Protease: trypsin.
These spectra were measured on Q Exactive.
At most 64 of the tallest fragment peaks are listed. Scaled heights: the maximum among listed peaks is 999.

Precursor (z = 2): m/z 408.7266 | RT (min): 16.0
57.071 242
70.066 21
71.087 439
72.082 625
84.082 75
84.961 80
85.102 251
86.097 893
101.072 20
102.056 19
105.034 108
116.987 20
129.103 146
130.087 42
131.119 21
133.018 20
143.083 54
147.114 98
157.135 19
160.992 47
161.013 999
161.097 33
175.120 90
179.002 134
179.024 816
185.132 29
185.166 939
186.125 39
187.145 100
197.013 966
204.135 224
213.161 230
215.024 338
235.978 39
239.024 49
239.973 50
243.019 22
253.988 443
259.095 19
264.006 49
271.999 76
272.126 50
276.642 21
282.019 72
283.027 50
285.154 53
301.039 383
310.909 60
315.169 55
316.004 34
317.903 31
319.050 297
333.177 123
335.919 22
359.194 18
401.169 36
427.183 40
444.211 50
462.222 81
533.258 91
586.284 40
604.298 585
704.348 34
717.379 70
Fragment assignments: 147.114 y1 +K | 204.135 y2 +G | 333.177 y3 +E | 462.222 y4 +E | 533.258 y5 +A | 604.298 y6 +A | 717.379 y7 +I | 359.194 y7(2+) | 213.161 b2 +VI | 129.103 y1-H2O | 130.087 y1-NH3 | 186.125 y2-H2O | 315.169 y3-H2O | 444.211 y4-H2O | 586.284 y6-H2O | 185.166 a2 | 272.126 internal AAE | 401.169 internal AAEE | 72.082 immonium V | 84.082 immonium K-NH3 | 86.097 immonium L/I | 102.056 immonium E
Peptide candidates:
1. VIAAEEGK (0.99)
Mods: none
Calculated mass: 815.4389 Da
Measured neutral mass: 815.439 Da